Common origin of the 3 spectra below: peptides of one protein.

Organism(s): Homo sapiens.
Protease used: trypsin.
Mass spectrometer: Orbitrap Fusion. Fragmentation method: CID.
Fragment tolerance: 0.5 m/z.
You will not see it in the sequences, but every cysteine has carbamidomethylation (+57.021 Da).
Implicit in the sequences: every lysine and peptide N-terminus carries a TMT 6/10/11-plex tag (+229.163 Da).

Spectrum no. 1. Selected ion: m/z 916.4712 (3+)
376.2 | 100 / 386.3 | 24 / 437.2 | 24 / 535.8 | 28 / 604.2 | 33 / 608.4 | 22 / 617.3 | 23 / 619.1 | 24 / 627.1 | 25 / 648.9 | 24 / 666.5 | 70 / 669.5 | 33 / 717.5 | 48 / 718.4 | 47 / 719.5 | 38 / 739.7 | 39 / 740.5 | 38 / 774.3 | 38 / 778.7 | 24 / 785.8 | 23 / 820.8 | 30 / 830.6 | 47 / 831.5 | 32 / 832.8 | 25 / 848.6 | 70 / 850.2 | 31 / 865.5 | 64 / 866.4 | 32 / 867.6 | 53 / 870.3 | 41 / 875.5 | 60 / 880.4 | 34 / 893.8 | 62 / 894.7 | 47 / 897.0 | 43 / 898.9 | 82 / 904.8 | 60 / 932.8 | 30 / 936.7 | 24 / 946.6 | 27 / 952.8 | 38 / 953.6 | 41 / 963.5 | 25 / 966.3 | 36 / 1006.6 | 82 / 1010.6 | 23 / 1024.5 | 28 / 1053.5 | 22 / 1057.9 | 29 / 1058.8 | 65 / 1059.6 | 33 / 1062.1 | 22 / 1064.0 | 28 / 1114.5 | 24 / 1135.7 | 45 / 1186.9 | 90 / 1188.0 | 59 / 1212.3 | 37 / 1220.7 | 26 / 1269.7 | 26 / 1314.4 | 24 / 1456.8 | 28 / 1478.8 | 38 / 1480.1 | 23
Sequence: SEGTLIDLSEGFSETSFNDIK 99%
Peak identities: y1 376.2, y5 865.5, y6 952.8, y7 1053.5, y9 1269.7, b5 717.5, b6 830.6, b8 1058.8, b11^2 666.5, b12 1478.8, b15^2 898.9, b20^2 1186.9, y11-NH3 1456.8, b17-H2O^2 1006.6, y3 or b4 604.2, b6 13C 831.5, y5 13C 866.4, b8 13C 1059.6

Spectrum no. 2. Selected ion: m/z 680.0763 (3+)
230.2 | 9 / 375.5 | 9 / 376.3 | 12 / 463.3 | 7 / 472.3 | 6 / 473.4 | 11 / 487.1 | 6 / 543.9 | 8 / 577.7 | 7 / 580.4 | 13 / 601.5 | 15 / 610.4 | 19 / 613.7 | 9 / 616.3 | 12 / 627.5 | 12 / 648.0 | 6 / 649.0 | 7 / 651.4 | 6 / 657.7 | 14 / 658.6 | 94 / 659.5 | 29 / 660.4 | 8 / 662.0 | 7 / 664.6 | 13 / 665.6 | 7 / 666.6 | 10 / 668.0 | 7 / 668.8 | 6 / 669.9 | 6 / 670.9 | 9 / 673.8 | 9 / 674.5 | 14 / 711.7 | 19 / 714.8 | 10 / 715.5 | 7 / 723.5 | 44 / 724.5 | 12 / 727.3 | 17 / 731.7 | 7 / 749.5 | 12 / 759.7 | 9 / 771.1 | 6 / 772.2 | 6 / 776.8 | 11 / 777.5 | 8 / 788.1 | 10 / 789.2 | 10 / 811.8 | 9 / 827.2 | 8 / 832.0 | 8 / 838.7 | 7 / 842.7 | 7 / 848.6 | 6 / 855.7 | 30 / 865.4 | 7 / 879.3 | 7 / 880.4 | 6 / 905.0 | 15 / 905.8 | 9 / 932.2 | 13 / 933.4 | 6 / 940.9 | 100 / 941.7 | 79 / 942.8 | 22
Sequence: VSAEIKNDLFSK 99%
Peak identities: y1 376.3, y2 463.3, y3 610.4, y4 723.5, y5 838.7, y9^2 776.8, y11^2 855.7, b4 616.3, b6^2 543.9, b8^2 658.6, b11^2 832.0, precursor-H2O^3 674.5, y4 13C 724.5

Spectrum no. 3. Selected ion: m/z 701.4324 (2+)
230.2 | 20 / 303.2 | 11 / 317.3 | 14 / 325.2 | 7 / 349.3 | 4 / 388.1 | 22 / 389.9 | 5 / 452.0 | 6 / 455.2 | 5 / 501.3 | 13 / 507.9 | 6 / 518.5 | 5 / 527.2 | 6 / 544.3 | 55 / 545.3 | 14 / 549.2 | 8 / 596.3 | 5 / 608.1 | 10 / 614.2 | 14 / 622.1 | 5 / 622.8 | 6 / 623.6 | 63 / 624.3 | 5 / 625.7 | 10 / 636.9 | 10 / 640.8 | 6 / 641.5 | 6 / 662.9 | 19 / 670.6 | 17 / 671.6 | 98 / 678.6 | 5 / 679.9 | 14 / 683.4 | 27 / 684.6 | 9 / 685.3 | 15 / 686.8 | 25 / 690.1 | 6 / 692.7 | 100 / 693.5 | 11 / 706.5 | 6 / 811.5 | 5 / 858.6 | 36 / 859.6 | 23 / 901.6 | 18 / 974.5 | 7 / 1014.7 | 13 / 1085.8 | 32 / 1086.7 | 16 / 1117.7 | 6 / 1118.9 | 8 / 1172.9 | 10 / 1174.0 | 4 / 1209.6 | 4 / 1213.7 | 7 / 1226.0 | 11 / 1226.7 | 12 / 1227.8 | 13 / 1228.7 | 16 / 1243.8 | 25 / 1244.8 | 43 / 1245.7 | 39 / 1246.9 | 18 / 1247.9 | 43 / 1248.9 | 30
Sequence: SAIKPSGQR 99%
Peak identities: y2 303.2, y5 544.3, y6 901.6, y7 1014.7, y7^2 507.9, y8 1085.8, b1 317.3, b2 388.1, b3 501.3, b4 858.6, b8 1227.8, y5-NH3 527.2, precursor-H2O^2 692.7, y5 13C 545.3, b4 13C 859.6, y8 13C 1086.7

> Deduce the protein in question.
SH3 domain-binding protein 4 (SH3BP4, Q9P0V3).

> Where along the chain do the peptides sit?
SEGTLIDLSEGFSETSFNDIK (19-39), VSAEIKNDLFSK (397-408), SAIKPSGQR (615-623).

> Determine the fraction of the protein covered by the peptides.
The covered part amounts to 42 of 963 residues (4%).